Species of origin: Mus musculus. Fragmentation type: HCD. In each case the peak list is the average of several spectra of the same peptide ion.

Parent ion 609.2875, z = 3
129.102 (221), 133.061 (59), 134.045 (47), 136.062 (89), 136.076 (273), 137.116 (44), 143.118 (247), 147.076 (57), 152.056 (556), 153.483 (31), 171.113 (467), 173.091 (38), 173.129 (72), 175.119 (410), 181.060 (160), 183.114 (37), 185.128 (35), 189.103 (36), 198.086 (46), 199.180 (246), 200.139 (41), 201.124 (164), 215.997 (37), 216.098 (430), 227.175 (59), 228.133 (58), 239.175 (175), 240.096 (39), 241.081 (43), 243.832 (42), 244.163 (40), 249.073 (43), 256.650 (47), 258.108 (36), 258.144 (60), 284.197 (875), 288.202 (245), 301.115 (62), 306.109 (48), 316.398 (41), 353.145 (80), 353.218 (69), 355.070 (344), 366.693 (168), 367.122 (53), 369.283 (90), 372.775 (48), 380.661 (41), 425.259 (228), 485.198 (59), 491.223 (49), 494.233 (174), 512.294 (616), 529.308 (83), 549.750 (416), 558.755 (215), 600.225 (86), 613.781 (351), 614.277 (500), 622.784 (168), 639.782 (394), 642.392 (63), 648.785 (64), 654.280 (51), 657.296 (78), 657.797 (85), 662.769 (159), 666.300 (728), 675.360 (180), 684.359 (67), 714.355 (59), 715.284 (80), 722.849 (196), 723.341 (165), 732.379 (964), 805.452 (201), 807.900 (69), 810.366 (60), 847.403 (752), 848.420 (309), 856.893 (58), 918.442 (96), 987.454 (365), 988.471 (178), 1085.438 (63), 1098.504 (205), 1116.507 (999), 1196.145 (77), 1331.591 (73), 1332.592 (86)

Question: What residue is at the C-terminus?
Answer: Arginine (R).

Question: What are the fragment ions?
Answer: Imm-Y 136.08, a2+ 143.12, b2+ 171.11, int LS-CO 173.13, y1+ 175.12, int LS-H2O 183.11, int SQ-H2O 198.09, int LL-CO 199.18, int LS 201.12, int SQ 216.10, int LL 227.18, int QE-H2O 240.10, y4++ 256.65, int QE 258.11, b3+ 284.20, y2+ 288.20, y6++ 366.69, y3+ 425.26, y9-H3PO4++ 494.23, y4+ 512.29, y10-H3PO4++ 558.76, y11-H3PO4++ 622.78, y11-H2O++ 662.77, y12-H3PO4++ 666.30, y5+ 675.36, y12++ 715.28, y13-H3PO4++ 722.85, y13-H3PO4++ isotope 723.34, y6+ 732.38, y15-H3PO4++ 807.90, y7+ 847.40, y7+ isotope 848.42, y15++ 856.89, y8+ 918.44, y9+ 1085.44, y10-H3PO4+ 1116.51, y12-H3PO4+ 1331.59, y12-H3PO4+ isotope 1332.59

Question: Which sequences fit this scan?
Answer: LGLLSQES[Phospho]ADGYSHLR, probability 99%